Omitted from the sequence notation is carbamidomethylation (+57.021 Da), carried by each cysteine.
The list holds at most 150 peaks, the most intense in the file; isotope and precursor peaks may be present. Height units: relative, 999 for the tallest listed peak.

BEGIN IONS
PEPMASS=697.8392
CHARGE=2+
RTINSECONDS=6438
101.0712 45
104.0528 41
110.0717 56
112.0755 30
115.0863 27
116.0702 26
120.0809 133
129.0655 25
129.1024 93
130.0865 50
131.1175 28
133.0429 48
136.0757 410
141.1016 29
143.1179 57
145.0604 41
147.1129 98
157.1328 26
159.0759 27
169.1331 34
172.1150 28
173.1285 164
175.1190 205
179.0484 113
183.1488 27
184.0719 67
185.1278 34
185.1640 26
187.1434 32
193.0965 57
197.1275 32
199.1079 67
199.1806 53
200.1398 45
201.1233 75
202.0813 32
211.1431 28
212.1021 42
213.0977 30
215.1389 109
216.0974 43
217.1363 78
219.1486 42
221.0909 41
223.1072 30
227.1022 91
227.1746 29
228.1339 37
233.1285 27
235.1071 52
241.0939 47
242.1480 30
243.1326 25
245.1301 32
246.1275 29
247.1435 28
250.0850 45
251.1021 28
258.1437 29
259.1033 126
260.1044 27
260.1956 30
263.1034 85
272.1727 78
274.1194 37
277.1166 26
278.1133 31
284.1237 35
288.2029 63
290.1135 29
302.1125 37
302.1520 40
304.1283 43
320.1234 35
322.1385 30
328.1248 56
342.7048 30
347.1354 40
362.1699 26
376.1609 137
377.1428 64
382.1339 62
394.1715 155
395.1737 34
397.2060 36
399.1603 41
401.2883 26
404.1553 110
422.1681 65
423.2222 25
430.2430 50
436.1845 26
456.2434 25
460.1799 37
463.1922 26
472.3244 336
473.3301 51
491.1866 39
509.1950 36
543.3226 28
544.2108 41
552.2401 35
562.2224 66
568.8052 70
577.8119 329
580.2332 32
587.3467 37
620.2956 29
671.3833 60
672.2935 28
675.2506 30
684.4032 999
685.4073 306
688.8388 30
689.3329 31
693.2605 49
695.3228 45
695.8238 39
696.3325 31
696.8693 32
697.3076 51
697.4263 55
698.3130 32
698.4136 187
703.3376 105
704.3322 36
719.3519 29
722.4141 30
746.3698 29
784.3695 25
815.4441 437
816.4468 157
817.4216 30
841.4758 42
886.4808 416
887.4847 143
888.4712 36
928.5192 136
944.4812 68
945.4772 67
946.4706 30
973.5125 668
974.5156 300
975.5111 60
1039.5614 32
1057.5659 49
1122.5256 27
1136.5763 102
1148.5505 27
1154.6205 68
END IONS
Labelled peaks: y1 +R 175.1190; y2 +I 288.2029; y3 +I 401.2883; y4 +A 472.3244; y5 +D 587.3467; y6 +P 684.4032; y7 +M 815.4441; y8 +A 886.4808; y9 +S 973.5125; y10 +Y 1136.5763; b2 +GS 145.0604; b3 +G 202.0813; b4 +G 259.1033; b5 +Y 422.1681; b6 +S 509.1950; b7 +A 580.2332; b3-H2O 184.0719; b4-H2O 241.0939; b5-H2O 404.1553; b6-H2O 491.1866; b7-H2O 562.2224; b8-H2O 693.2605; a5 394.1715; a7 552.2401; precursor-H2O(2+) 688.8388; precursor-NH3(2+) 689.3329; internal AI-CO 157.1328; internal SA 159.0759; internal AI 185.1278; internal GY-CO 193.0965; internal II-CO 199.1806; internal GY 221.0909; internal YS-CO 223.1072; internal II 227.1746; internal YS 251.1021; internal GGY 278.1133; internal PDA 284.1237; internal YSA-H2O 304.1283; internal YSA 322.1385; internal PDAI 397.2060; imm M 104.0528; imm Y 136.0757; b4+i 260.1044; a5+i 395.1737; y4+i 473.3301; y6+i 685.4073; y7+i 816.4468; y8+i 887.4847; y9+i 974.5156; y9+2i 975.5111
Best candidate: GSGGYSAMPDAIIR (99%)
Molecular formula: C59H95N17O20S
Monoisotopic mass: 1393.6660 Da
Precursor mass error: -1.5 ppm
Intensity explained: 55%
Protein match: Low-density lipoprotein receptor-related protein 11 (LRP11, Q86VZ4)
Position in protein: 93-106
Observed mass: 1393.664 Da
Order not shown by the fragments: G1-S2

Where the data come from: Taxon: Homo sapiens. The sample: material: colorectal tissue, microdissected cells (FFPE); clinical group: adenoma. Fragmentation: HCD.